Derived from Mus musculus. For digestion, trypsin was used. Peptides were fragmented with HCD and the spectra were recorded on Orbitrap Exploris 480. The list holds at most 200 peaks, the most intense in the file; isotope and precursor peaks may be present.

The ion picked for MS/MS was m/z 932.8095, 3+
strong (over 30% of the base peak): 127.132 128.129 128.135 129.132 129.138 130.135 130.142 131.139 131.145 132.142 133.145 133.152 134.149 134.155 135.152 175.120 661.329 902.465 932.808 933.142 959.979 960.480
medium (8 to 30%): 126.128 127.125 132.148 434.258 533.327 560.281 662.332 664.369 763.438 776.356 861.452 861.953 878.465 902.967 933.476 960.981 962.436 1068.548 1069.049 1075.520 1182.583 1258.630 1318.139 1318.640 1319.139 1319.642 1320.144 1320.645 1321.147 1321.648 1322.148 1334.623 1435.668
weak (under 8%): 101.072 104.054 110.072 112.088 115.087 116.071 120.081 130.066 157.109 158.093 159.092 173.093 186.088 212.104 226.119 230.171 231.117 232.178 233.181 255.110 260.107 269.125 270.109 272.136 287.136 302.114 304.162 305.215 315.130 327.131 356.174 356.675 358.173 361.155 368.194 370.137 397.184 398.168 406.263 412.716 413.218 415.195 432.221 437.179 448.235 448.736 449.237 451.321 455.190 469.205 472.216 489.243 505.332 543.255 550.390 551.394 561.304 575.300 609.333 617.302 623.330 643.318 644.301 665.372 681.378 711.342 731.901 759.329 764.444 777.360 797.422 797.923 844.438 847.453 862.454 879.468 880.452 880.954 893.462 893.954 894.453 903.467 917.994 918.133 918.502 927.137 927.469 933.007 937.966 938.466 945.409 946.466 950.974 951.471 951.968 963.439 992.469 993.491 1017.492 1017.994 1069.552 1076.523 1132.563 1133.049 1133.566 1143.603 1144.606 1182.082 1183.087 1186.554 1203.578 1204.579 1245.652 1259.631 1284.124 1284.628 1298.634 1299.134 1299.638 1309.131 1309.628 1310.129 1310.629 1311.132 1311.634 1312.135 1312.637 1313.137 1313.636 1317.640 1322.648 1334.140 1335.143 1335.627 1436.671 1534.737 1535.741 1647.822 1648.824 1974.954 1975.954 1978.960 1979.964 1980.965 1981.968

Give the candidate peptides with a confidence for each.
[+304.2071]-EVMVDDRLVTMQIWDTAGQER (prob. 0.99)

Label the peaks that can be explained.
661.329	y6
959.979	y16 2+
130.135	reporter ion
933.142	precursor 3+ isotope
960.480	y16 2+ isotope
134.149	reporter ion
128.135	reporter ion
175.120	y1
129.138	reporter ion
130.142	reporter ion
902.465	y15 2+
135.152	reporter ion
129.132	reporter ion
131.139	reporter ion
932.808	precursor 3+
128.129	reporter ion
134.155	reporter ion
132.142	reporter ion
127.132	reporter ion
131.145	reporter ion
133.145	reporter ion
133.152	reporter ion
902.967	y15 2+ isotope
127.125	reporter ion
132.148	reporter ion
126.128	reporter ion
878.465	b5
933.476	precursor 3+ 2nd isotope
662.332	y6 isotope
434.258	b1
962.436	y8
861.452	b12 2+
960.981	y16 2+ 2nd isotope
664.369	b3
533.327	b2
1435.668	y12
861.953	b12 2+ isotope
776.356	y7
763.438	b4
1068.548	b15 2+
1075.520	y9
1182.583	y20 2+ isotope
1334.623	y11
1069.049	b15 2+ isotope
560.281	y5
903.467	y15 2+ 2nd isotope
917.994	b13 2+
1182.082	y20 2+
159.092	Imm-W
158.093	y1-NH3
993.491	b6
489.243	y4
112.088	Imm-R-NH3
1436.671	y12 isotope
575.300	b7 2+
1203.578	y10
1647.822	y14
1534.737	y13
879.468	b5 isotope
963.439	y8 isotope
287.136	y2-NH3
304.162	y2
893.954	y15-NH3 2+
951.471	y16-NH3 2+
472.216	y4-NH3
305.215	cleaved tag
101.072	Imm-Q
644.301	y6-NH3
1648.824	y14 isotope
918.502	b13 2+ isotope
1335.627	y11 isotope
406.263	a1
1076.523	y9 isotope
186.088	int. GQ
1535.741	y13 isotope
623.330	b8-NH3 2+
681.378	b9 2+
797.422	b11 2+
643.318	y6-H2O
950.974	y16-H2O 2+
731.901	b10 2+
951.968	y16-NH3 2+ isotope
1183.087	y20 2+ 2nd isotope
894.453	y15-NH3 2+ isotope
361.155	int. TMQ
759.329	y7-NH3
927.137	precursor-NH3 3+
1186.554	y10-NH3
543.255	y5-NH3
1245.652	b8-NH3
415.195	y3-NH3
1017.492	y17 2+
157.109	y1-H2O
505.332	a2
1204.579	y10 isotope
104.054	Imm-M
1069.552	b15 2+ 2nd isotope
260.107	int. MQ
862.454	b12 2+ 2nd isotope
432.221	y3
777.360	y7 isotope
358.173	int. TAGQ
927.469	precursor-NH3 3+ isotope
173.093	int. TA
302.114	int. WD
945.409	y8-NH3
1017.994	y17 2+ isotope
665.372	b3 isotope
797.923	b11 2+ isotope
315.130	int. GQE
893.462	y15-H2O 2+
764.444	b4 isotope
272.136	int. DR
231.117	int. VM

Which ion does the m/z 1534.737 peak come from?
The identity of the m/z 1534.737 peak is y13: the last 13 residues (VTMQIWDTAGQER), charge 1+.